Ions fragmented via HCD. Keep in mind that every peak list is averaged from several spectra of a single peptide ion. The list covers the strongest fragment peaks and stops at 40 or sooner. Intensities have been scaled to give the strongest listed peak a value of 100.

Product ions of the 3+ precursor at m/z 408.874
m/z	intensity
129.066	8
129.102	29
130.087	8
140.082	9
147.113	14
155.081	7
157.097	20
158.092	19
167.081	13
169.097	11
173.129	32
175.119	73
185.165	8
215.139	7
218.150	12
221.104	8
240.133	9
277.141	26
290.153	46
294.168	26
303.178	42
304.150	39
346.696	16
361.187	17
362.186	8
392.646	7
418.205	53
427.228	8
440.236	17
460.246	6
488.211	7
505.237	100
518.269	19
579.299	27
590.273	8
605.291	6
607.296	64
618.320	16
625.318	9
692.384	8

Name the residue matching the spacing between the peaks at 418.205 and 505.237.
The difference is 87.032, which corresponds to serine (S), residue mass 87.032.

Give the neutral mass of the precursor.
The expression (m/z − 1.00728) × 3 evaluates to 1223.600 Da.

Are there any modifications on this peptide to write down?
No.

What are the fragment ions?
175.119: y1+; 361.187: y3+; 418.205: y4+; 505.237: y5+; 618.320: y6+; 294.168: b2+; 607.296: b5+; 158.092: y1-NH3+; 488.211: y5-NH3+; 277.141: b2-NH3+; 460.246: b4-H2O+; 590.273: b5-NH3+; 579.299: a5+; 362.186: y3+ iso1

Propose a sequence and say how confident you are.
HRPSELSGGER (confidence 0.99)

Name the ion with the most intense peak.
m/z 505.237: y5+, the last 5 residues (SGGER), charge 1+.

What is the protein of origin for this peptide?
Lipoprotein-releasing system ATP-binding protein LolD (lolD, P75957), residues 141 to 151.

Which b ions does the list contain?
b2 and b5.

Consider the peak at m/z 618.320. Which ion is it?
Identity of m/z 618.320: y6+ - the last 6 residues (LSGGER), charge 1+.